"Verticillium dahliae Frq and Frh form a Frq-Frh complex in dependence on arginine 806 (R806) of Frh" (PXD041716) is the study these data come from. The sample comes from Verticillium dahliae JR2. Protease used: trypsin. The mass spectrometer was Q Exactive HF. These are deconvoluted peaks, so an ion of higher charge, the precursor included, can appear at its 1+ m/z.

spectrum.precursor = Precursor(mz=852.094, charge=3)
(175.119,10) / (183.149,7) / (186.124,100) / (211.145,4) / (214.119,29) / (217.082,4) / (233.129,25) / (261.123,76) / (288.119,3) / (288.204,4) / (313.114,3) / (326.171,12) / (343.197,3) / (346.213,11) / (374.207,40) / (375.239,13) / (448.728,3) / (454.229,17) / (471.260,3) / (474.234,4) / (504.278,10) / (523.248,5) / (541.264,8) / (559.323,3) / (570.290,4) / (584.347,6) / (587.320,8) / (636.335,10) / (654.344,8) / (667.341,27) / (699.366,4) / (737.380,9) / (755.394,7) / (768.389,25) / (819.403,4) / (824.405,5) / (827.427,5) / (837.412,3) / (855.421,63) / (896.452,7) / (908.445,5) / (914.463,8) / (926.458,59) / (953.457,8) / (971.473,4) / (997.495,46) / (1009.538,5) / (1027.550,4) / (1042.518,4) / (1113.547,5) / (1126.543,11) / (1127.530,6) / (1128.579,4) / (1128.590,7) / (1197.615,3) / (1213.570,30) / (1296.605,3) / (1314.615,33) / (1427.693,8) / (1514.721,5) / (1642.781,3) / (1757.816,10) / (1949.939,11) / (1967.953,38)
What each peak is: 175.119 y1; 183.149 IP-CO internal; 186.124 a2; 211.145 IP internal; 214.119 b2; 217.082 SE internal; 233.129 PY-CO internal; 261.123 PY internal; 288.119 SEA internal; 288.204 y2; 326.171 PID internal; 374.207 PYI internal; 375.239 y3; 454.229 PIDQ internal; 471.260 PYIP internal; 474.234 b4; 504.278 y4; 541.264 PIDQS internal; 559.323 a5; 584.347 PYIPI internal; 587.320 b5; 654.344 PIDQSL internal; 667.341 y5; 699.366 PYIPID internal; 768.389 y6; 837.412 y7-H2O; 855.421 y7; 908.445 y8-H2O; 926.458 y8; 997.495 y9; 1113.547 y20-H2O++; 1126.543 y10; 1213.570 y11; 1296.605 y12-H2O; 1314.615 y12; 1427.693 y13; 1514.721 y14; 1642.781 y15; 1757.816 y16; 1949.939 y18-H2O; 1967.953 y18
Best hit: [Carbamidomethyl]-GVPYIPIDQSLTSEAASTYESIR
Estimated probability: 0.60
Other contenders: something else (prob. 0.40)